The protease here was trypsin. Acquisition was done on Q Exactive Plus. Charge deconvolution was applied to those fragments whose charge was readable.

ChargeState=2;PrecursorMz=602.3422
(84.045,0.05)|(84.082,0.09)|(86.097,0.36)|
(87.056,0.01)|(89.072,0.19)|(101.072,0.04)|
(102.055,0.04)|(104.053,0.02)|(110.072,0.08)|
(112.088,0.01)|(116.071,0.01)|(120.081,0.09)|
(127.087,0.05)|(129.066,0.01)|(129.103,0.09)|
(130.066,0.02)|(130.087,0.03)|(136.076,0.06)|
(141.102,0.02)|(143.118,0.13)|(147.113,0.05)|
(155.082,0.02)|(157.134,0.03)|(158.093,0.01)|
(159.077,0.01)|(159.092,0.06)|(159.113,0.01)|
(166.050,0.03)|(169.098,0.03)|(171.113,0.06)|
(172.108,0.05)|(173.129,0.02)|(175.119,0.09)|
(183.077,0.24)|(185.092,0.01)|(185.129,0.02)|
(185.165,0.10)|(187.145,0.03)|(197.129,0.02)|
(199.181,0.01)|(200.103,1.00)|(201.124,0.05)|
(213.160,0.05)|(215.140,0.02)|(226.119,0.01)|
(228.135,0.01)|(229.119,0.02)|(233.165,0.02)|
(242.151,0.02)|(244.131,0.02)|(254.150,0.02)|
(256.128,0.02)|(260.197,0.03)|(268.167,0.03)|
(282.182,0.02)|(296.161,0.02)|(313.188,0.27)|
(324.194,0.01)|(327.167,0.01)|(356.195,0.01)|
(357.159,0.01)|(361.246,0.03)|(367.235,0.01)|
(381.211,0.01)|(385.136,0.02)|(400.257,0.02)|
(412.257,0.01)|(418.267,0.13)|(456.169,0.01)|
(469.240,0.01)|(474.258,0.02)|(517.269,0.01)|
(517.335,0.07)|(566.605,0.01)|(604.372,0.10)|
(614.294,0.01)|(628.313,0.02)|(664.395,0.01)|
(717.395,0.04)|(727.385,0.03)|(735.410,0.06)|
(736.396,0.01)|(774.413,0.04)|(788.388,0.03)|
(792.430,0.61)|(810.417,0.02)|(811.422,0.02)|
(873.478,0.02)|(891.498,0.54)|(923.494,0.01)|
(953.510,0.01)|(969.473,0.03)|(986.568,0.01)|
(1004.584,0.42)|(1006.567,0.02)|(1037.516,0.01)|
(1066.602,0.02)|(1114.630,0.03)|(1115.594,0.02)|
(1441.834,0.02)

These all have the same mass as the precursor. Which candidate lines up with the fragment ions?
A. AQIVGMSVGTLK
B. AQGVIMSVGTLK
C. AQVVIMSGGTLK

Option A: AQIVGMSVGTLK. Looking at matched b and y ions, we get 13 for A, 10 for B and 6 for C.

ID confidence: 0.99
Interpreted peaks: 84.045 = Imm-Q-NH3, 84.082 = Imm-K-NH3, 86.097 = Imm-L/I, 101.072 = Imm-Q, 104.053 = Imm-M, 129.103 = y1-H2O, 130.087 = y1-NH3, 147.113 = y1, 159.077 = internal GT, 172.108 = a2, 183.077 = b2-NH3, 185.165 = internal IV-CO, 187.145 = internal TL-CO, 197.129 = internal TL-H2O, 200.103 = b2, 213.160 = internal IV, 215.140 = internal TL, 226.119 = internal SVG-H2O, 242.151 = internal QI, 244.131 = internal SVG, 260.197 = y2, 296.161 = b3-NH3, 313.188 = b3, 361.246 = y3, 400.257 = y4-H2O, 412.257 = b4, 418.267 = y4, 517.335 = y5, 604.372 = y6, 717.395 = y7-H2O, 735.410 = y7, 774.413 = y8-H2O, 792.430 = y8, 891.498 = y9, 986.568 = y10-H2O, 1004.584 = y10, 1114.630 = y11-H2O